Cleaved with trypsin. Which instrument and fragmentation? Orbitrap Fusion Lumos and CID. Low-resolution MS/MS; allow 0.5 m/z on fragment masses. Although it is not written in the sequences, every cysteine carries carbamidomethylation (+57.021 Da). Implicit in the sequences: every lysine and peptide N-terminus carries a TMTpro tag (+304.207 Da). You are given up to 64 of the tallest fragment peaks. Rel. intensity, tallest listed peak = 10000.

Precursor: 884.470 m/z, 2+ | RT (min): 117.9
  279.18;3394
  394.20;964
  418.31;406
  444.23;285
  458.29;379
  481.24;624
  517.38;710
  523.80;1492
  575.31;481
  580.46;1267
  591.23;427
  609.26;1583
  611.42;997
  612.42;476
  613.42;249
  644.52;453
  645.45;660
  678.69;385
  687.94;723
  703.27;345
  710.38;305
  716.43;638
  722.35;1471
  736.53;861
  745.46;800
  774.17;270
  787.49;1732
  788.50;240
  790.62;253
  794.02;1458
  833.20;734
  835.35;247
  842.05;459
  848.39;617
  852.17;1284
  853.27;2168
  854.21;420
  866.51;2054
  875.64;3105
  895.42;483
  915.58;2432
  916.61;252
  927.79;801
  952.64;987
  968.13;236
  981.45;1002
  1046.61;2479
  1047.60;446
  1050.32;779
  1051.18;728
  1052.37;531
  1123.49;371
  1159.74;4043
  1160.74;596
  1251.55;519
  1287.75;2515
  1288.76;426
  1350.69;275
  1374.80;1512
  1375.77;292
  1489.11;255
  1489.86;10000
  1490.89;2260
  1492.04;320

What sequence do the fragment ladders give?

Precursor neutral mass is 1766.925 Da (m/z 884.470, charge state 2+).

Reading the y ions from the C-terminus, with water plus a proton (19.018) as the start:
y2 279.18: +260.16 = tentatively E + M, or F + L/I, or L/I + M(+15.99), or P + Y, order unknown
y3 394.20: +115.02 = D
y4 481.24: +87.04 = S
y5 609.26: +128.02 = Q
y6 722.35: +113.09 = L/I
y7 853.27: +130.92 = M
y8 981.45: +128.18 = Q
y10 1123.49: +142.04 = maybe A + A
y11 1251.55: +128.06 = Q
y12 1350.69: +99.14 = V
From the final y ion to the whole peptide (MH+): 417.24 = L/I with the terminal +304.21

b series read N-terminus first; origin at a proton (1.007):
b1 418.31: +417.30 = L/I with the terminal +304.21
b2 517.38: +99.07 = V
b3 645.45: +128.07 = Q
b4 716.43: +70.98 = A
b5 787.49: +71.06 = A
b6 915.58: +128.09 = Q
b7 1046.61: +131.03 = M
b8 1159.74: +113.13 = L/I
b9 1287.75: +128.01 = Q
b10 1374.80: +87.05 = S
b11 1489.86: +115.06 = D
From the last b ion up to MH+ less water: 260.06 = tentatively E + M, or F + L/I, or L/I + M(+15.99), or P + Y, order unknown

These singly charged ions give only part of the sequence: LVQAAQMLQSD[260.16]. Read L as L or I.

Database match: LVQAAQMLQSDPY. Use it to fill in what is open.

- PY: calculated 260.116, observed 260.16
The whole peptide comes to 1766.920 Da, against 1766.925 measured.

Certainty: near certain, 99%
Peak identities:
- y2, 279.18
- y3, 394.20
- y4, 481.24
- y5, 609.26
- y6, 722.35
- y7, 853.27
- y8, 981.45
- y10, 1123.49
- y11, 1251.55
- y12, 1350.69
- b1, 418.31
- b2, 517.38
- b3, 645.45
- b4, 716.43
- b5, 787.49
- b6, 915.58
- b7, 1046.61
- b8, 1159.74
- b9, 1287.75
- b10, 1374.80
- b11, 1489.86
- y5-18, 591.23
- y7-18, 835.35
- precursor-18(2+), 875.64
- b5 isotope, 788.50
- y7 isotope, 854.21
- b6 isotope, 916.61
- b7 isotope, 1047.60
- b8 isotope, 1160.74
- b9 isotope, 1288.76
- b10 isotope, 1375.77
- b11 isotope, 1490.89